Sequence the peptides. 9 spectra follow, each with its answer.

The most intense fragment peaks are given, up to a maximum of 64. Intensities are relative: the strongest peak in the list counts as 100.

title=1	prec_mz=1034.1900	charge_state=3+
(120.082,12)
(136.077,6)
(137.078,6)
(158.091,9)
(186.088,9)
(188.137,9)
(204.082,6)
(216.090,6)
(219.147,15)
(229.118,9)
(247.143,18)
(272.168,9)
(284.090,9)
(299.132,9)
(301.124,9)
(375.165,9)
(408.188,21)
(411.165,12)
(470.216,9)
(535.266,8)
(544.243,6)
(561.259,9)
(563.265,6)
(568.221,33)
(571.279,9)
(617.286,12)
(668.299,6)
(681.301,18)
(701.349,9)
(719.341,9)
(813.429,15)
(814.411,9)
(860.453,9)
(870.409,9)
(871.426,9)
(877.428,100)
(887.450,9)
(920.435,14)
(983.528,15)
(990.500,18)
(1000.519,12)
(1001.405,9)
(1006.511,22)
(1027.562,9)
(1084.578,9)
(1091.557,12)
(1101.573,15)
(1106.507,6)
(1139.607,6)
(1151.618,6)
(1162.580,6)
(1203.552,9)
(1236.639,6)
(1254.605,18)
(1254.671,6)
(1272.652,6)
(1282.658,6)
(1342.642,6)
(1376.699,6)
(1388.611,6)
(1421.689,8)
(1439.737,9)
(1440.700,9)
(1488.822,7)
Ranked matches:
  FVVENQGLITGNEFLGQYTLPVLC(+57.02)M(+15.99)NK, probability 90%
Cleavages seen: 11 of 26
Measured neutral mass: 3099.548 Da
Peak assignments:
| m/z | ion |
|---|---|
| 120.082 | imm(F) |
| 136.077 | imm(Y) |
| 158.091 | internal-QG-CO |
| 186.088 | internal-QG |
| 219.147 | a2 |
| 229.118 | internal-VE |
| 247.143 | b2 |
| 408.188 | y3 |
| 568.221 | y4 |
| 571.279 | b5-H2O |
| 681.301 | y5 |
| 813.429 | y7-CH4SO |
| 877.428 | y7 |
| 887.450 | b8 |
| 983.528 | b9-NH3 |
| 990.500 | y8 |
| 1084.578 | b10-NH3 |
| 1091.557 | y9 |
| 1101.573 | b10 |
| 1254.605 | y10 |
| 1254.671 | b12-H2O |
| 1272.652 | b12 |
| 1421.689 | y12-H2O |

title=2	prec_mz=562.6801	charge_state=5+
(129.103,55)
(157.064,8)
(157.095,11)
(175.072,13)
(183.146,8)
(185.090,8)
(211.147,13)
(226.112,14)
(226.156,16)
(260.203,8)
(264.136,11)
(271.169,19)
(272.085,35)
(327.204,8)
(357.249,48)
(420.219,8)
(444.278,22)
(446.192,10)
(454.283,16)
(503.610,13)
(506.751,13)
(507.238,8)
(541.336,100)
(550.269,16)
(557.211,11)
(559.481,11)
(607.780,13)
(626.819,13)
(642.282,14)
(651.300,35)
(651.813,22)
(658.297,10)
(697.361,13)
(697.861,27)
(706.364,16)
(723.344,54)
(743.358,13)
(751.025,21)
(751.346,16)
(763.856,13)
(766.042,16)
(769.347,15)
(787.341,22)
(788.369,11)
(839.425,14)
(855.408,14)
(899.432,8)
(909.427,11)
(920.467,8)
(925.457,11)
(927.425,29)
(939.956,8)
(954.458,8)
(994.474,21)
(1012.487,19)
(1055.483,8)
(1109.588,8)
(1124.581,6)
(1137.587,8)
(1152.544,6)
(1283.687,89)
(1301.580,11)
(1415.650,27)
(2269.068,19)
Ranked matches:
  SSDPKPTKEEDSPQC(+57.02)ERPVTPSPIK, probability 90%
Cleavages seen: 11 of 24
Measured neutral mass: 2808.364 Da
Peak assignments:
| m/z | ion |
|---|---|
| 129.103 | y1-H2O |
| 157.064 | b2-H2O |
| 175.072 | b2 |
| 211.147 | internal-PI |
| 226.156 | internal-PK |
| 271.169 | y5++ |
| 272.085 | b3-H2O |
| 327.204 | internal-KPT |
| 357.249 | y3 |
| 444.278 | y4 |
| 454.283 | internal-RPVT |
| 503.610 | y13+++ |
| 541.336 | y5 |
| 550.269 | b10++ |
| 607.780 | b11++ |
| 642.282 | b12-H2O++ |
| 651.300 | b12++ |
| 697.361 | y12-H2O++ |
| 697.861 | y12-NH3++ |
| 706.364 | y12++ |
| 723.344 | b19+++ |
| 763.856 | b14++ |
| 920.467 | y16++ |
| 1283.687 | y11 |
| 1301.580 | b12 |
| 2269.068 | b20 |

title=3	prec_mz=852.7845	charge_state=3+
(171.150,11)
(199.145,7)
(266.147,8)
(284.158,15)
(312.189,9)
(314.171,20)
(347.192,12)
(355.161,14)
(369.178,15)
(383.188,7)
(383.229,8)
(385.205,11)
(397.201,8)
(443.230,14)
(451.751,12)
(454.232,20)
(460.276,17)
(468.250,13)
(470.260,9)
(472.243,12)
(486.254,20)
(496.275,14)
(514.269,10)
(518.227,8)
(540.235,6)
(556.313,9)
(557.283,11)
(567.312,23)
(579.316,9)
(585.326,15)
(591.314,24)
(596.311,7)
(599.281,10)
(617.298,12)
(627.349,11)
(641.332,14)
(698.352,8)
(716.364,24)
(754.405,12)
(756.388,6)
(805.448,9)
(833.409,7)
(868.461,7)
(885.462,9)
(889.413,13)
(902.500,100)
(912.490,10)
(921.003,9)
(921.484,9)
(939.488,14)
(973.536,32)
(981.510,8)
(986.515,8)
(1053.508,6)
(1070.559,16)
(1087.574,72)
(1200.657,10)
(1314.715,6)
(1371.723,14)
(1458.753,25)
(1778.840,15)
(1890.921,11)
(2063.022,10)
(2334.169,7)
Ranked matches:
  VVDASIMPSVVSGNLNAPTIMIAEK, probability 99%
Cleavages seen: 17 of 24
Measured neutral mass: 2555.332 Da
Peak assignments:
| m/z | ion |
|---|---|
| 171.150 | a2 |
| 199.145 | b2 |
| 266.147 | internal-PSV-H2O |
| 284.158 | internal-PSV |
| 312.189 | internal-PTI |
| 314.171 | b3 |
| 347.192 | y3 |
| 383.229 | internal-PSVV |
| 385.205 | b4 |
| 443.230 | internal-PTIM |
| 451.751 | y8++ |
| 454.232 | b5-H2O |
| 460.276 | y4 |
| 470.260 | internal-PSVVS |
| 472.243 | b5 |
| 556.313 | internal-PTIMI |
| 567.312 | b6-H2O |
| 585.326 | b6 |
| 591.314 | y5 |
| 627.349 | internal-PTIMIA |
| 698.352 | b7-H2O |
| 716.364 | b7 |
| 805.448 | y7 |
| 885.462 | y8-NH3 |
| 902.500 | y8 |
| 912.490 | y18-NH3++ |
| 921.003 | y18++ |
| 973.536 | y9 |
| 981.510 | b10-H2O |
| 986.515 | y19++ |
| 1070.559 | y10-NH3 |
| 1087.574 | y10 |
| 1200.657 | y11 |
| 1314.715 | y12 |
| 1371.723 | y13 |
| 1458.753 | y14 |

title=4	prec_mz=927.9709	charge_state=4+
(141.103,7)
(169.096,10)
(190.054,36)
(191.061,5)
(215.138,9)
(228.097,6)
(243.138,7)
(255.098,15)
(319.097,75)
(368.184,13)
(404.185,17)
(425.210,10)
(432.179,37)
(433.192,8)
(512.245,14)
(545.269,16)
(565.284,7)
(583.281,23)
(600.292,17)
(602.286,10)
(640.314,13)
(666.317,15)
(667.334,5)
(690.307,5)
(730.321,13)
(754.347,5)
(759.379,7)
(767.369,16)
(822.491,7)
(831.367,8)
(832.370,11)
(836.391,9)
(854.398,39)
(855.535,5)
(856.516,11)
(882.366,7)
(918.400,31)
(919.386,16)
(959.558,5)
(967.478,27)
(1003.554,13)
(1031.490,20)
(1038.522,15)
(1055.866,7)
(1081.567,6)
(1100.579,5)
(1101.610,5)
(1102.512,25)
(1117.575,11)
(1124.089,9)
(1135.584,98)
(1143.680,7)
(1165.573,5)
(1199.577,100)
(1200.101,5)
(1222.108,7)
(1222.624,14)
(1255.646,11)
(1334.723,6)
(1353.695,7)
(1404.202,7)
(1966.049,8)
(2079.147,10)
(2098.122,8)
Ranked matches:
  (+42.01)-M(+15.99)ELLGSTLTATYAHPRPTPTSLLPAISTM(+15.99)ASSYR, probability 90%
Cleavages seen: 15 of 33
Measured neutral mass: 3707.854 Da
Peak assignments:
| m/z | ion |
|---|---|
| 141.103 | internal-PA-CO |
| 169.096 | internal-PA |
| 190.054 | b1 |
| 215.138 | internal-TL |
| 255.098 | b2-CH4SO |
| 319.097 | b2 |
| 368.184 | b3-CH4SO |
| 404.185 | a3 |
| 425.210 | y3 |
| 432.179 | b3 |
| 512.245 | y4 |
| 545.269 | b4 |
| 565.284 | y5-H2O |
| 583.281 | y5 |
| 600.292 | y11++ |
| 602.286 | b5 |
| 666.317 | y6-CH4SO |
| 730.321 | y6 |
| 767.369 | y7-CH4SO |
| 831.367 | y7 |
| 854.398 | y8-CH4SO |
| 918.400 | y8 |
| 1031.490 | y9 |
| 1038.522 | y10-CH4SO |
| 1081.567 | y20++ |
| 1102.512 | y10 |
| 1199.577 | y11 |
| 1255.646 | b23++ |
| 2098.122 | y20-CH4SO |

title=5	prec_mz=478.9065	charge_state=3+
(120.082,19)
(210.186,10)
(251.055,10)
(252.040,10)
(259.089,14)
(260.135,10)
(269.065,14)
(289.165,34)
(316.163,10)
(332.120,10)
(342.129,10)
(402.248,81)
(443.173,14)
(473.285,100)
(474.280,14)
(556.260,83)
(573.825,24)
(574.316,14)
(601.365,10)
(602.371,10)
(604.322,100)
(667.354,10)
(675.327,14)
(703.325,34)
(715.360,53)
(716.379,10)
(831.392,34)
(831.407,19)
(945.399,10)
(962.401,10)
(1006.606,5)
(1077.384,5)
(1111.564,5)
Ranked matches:
  SPEEIFQMALNR, probability 99%
Cleavages seen: 7 of 11
Measured neutral mass: 1433.698 Da
Peak assignments:
| m/z | ion |
|---|---|
| 120.082 | imm(F) |
| 289.165 | y2 |
| 402.248 | y3 |
| 443.173 | b4 |
| 473.285 | y4 |
| 556.260 | b5 |
| 604.322 | y5 |
| 703.325 | b6 |
| 715.360 | y6-NH3 |
| 831.392 | b7 |
| 945.399 | b8-NH3 |

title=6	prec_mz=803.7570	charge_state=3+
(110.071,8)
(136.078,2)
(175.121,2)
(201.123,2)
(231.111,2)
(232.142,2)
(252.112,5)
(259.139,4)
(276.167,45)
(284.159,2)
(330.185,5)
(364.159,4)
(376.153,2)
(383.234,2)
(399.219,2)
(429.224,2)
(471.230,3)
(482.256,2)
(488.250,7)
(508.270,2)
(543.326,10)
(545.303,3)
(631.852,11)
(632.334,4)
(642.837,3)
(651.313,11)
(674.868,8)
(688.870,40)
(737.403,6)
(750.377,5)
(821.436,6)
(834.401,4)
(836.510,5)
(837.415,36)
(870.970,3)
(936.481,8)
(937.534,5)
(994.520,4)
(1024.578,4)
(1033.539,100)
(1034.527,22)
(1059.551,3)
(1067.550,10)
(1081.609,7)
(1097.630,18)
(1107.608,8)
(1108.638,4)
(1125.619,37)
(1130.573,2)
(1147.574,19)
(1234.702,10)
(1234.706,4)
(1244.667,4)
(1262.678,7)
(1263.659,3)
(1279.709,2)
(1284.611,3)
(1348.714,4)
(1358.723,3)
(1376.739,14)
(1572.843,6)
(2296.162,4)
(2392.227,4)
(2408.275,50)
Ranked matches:
  ISVSRPPVTSTHNPVSVYPDTR, probability 99%
Cleavages seen: 16 of 21
Measured neutral mass: 2408.249 Da
Peak assignments:
| m/z | ion |
|---|---|
| 110.071 | imm(H) |
| 136.078 | imm(Y) |
| 175.121 | y1 |
| 201.123 | b2 |
| 252.112 | internal-HN |
| 259.139 | y2-NH3 |
| 276.167 | y2 |
| 284.159 | internal-PVS |
| 376.153 | internal-YPD |
| 488.250 | y4 |
| 508.270 | y9-H2O++ |
| 543.326 | b5 |
| 631.852 | b12++ |
| 651.313 | y5 |
| 688.870 | b13++ |
| 737.403 | b14++ |
| 750.377 | y6 |
| 821.436 | b16-H2O++ |
| 836.510 | b8 |
| 837.415 | y7 |
| 870.970 | b17-H2O++ |
| 936.481 | y8 |
| 937.534 | b9 |
| 1024.578 | b10 |
| 1033.539 | y9 |
| 1067.550 | b20++ |
| 1097.630 | a11 |
| 1107.608 | b11-H2O |
| 1125.619 | b11 |
| 1147.574 | y10 |
| 1244.667 | b12-H2O |
| 1262.678 | b12 |
| 1284.611 | y11 |
| 1358.723 | b13-H2O |
| 1376.739 | b13 |
| 1572.843 | b15 |
| 2296.162 | y21 |

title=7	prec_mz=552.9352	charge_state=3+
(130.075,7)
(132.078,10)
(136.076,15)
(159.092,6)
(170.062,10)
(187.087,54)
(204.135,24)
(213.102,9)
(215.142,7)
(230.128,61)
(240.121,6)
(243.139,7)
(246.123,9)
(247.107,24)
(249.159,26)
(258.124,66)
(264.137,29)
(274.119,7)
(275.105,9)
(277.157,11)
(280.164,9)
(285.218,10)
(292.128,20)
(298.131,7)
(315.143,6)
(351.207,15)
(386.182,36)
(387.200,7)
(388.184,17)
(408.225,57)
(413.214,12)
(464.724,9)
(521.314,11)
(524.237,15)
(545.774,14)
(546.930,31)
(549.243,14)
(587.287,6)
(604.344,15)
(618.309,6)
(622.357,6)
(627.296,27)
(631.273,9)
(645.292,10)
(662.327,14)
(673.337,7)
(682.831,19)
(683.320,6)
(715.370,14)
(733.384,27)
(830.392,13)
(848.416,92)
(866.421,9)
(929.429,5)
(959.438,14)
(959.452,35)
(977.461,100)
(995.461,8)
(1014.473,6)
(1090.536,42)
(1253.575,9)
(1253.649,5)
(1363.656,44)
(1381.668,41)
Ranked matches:
  AWQYLEDETLGFGK, probability 99%
Cleavages seen: 10 of 13
Measured neutral mass: 1655.784 Da
Peak assignments:
| m/z | ion |
|---|---|
| 136.076 | imm(Y) |
| 159.092 | imm(W) |
| 204.135 | y2 |
| 230.128 | a2 |
| 249.159 | internal-YL-CO |
| 258.124 | b2 |
| 264.137 | internal-QY-CO |
| 277.157 | internal-YL |
| 292.128 | internal-QY |
| 315.143 | internal-WQ |
| 351.207 | y3 |
| 386.182 | b3 |
| 408.225 | y4 |
| 521.314 | y5 |
| 545.774 | y10-H2O++ |
| 546.930 | p-H2O+++ |
| 549.243 | b4 |
| 604.344 | y6-H2O |
| 622.357 | y6 |
| 627.296 | y11-H2O++ |
| 645.292 | b5-NH3 |
| 662.327 | b5 |
| 733.384 | y7-H2O |
| 848.416 | y8-H2O |
| 866.421 | y8 |
| 977.461 | y9-H2O |
| 995.461 | y9 |
| 1090.536 | y10-H2O |
| 1381.668 | y12-H2O |

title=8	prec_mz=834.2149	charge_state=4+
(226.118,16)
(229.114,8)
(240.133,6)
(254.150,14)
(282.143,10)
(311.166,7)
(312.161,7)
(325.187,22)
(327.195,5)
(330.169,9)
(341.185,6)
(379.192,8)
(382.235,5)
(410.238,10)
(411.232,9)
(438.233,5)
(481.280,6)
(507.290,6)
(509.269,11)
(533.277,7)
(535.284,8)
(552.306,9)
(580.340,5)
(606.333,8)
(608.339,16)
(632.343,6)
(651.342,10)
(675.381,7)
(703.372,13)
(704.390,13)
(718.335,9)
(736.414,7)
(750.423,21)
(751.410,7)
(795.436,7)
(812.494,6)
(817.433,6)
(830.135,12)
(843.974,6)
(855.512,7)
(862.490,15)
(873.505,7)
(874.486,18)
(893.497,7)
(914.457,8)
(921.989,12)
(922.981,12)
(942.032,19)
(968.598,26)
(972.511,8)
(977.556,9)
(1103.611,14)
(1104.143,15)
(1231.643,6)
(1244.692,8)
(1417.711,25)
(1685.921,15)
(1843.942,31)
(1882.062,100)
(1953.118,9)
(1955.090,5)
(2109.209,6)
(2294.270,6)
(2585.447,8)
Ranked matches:
  AAPTPAAAVPPPSPGVAPVPTGVFTDIPISNIRR, probability 90%
Cleavages seen: 11 of 33
Measured neutral mass: 3332.830 Da
Peak assignments:
| m/z | ion |
|---|---|
| 240.133 | b3 |
| 254.150 | internal-PGV |
| 282.143 | internal-PPS |
| 325.187 | internal-PGVA |
| 341.185 | b4 |
| 410.238 | a5 |
| 438.233 | b5 |
| 507.290 | internal-PAAAVP |
| 509.269 | b6 |
| 535.284 | internal-PPSPGV |
| 651.342 | b8 |
| 750.423 | b9 |
| 855.512 | y7 |
| 968.598 | y8 |
| 1103.611 | y21++ |
| 1685.921 | y15 |
| 1882.062 | y17 |

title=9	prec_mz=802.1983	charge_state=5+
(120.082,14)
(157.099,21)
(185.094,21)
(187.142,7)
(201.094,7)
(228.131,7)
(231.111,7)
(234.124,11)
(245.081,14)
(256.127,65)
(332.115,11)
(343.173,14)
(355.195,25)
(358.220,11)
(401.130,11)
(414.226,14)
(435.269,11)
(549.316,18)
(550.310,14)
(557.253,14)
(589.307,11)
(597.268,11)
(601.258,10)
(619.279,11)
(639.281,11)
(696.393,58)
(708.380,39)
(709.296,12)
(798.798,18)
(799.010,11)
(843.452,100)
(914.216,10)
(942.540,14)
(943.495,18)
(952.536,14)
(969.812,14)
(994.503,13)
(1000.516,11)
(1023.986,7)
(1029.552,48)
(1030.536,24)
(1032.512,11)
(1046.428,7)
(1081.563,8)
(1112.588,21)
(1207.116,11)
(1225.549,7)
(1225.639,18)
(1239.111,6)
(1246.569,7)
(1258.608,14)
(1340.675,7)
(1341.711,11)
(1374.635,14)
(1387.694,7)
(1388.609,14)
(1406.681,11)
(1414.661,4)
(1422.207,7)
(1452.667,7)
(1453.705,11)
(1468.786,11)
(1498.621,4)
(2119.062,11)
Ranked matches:
  SPAVSDESSLKPPHVGGDQEEAEKKDLM(+15.99)SVFFNFIR, probability 90%
Cleavages seen: 11 of 35
Measured neutral mass: 4005.955 Da
Peak assignments:
| m/z | ion |
|---|---|
| 120.082 | imm(F) |
| 157.099 | a2 |
| 185.094 | b2 |
| 228.131 | a3 |
| 256.127 | b3 |
| 355.195 | b4 |
| 435.269 | y3 |
| 549.316 | y4 |
| 557.253 | b6 |
| 696.393 | y5 |
| 798.798 | p-NH3^5 |
| 843.452 | y6 |
| 1029.552 | y8 |
| 1112.588 | y9-CH4SO |
| 1387.694 | y11-NH3 |
| 1453.705 | y25++ |
| 1468.786 | y12-CH4SO |
| 2119.062 | y17 |

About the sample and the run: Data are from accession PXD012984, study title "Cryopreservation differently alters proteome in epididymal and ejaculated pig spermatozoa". The sample comes from Sus scrofa domesticus. Sample conditions: material: spermatozoa. The protease here was trypsin. The instrument in this experiment was TripleTOF 5600.